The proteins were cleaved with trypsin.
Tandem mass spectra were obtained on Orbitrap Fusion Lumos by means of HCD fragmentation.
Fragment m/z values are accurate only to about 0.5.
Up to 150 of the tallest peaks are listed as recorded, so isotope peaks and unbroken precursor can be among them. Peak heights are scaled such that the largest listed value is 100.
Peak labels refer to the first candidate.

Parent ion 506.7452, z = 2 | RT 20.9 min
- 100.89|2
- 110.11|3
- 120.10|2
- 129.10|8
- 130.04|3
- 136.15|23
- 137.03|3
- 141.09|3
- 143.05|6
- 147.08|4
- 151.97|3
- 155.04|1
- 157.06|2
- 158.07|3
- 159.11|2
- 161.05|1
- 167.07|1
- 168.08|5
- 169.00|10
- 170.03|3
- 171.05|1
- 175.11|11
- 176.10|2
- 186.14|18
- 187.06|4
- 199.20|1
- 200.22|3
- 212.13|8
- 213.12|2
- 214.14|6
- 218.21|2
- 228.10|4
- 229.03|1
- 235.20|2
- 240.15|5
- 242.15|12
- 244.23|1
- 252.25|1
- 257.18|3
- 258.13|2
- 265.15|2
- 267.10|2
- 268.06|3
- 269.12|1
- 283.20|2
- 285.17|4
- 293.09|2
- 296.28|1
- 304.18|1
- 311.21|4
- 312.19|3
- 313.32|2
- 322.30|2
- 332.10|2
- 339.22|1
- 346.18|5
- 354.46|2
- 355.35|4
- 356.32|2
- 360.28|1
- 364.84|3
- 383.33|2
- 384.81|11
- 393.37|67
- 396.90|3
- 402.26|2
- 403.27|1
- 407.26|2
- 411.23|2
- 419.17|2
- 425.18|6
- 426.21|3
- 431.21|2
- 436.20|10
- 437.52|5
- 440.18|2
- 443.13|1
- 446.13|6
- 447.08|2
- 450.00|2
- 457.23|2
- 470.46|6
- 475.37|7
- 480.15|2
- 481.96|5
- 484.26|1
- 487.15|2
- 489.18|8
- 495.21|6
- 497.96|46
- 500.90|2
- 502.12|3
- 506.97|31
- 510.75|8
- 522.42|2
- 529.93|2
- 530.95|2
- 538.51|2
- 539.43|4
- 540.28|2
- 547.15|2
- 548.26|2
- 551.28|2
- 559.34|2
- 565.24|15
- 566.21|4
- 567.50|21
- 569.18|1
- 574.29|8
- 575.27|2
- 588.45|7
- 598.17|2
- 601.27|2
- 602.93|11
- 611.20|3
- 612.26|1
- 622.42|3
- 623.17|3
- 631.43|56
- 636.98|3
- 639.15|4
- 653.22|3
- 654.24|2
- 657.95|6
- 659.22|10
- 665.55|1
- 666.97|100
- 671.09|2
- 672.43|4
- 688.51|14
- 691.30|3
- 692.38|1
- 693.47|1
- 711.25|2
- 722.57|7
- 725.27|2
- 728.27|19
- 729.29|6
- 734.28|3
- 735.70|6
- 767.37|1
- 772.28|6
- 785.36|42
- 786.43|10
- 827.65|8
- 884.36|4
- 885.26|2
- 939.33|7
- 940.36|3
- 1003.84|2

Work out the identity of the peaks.
175.11: y1 +R, 322.30: y2 +F, 436.20: y3 +N, 565.24: y4 +E, 728.27: y5 +Y, 884.36: y7 +GV, 186.14: b2 +QG, 285.17: b3 +V, 691.30: b6 +YEN, 168.08: b2-H2O, 169.00: b2-NH3, 267.10: b3-H2O, 268.06: b3-NH3, 257.18: a3, 497.96: precursor-H2O++, 120.10: imm(F), 136.15: imm(Y), 566.21: y4 isotope, 692.38: b6 isotope, 729.29: y5 isotope, 885.26: y7 isotope

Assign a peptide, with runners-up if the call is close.
QGVYENFR [99%]

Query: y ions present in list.
y1, y2, y3, y4, y5 and y7.

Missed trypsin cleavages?
No missed cleavages.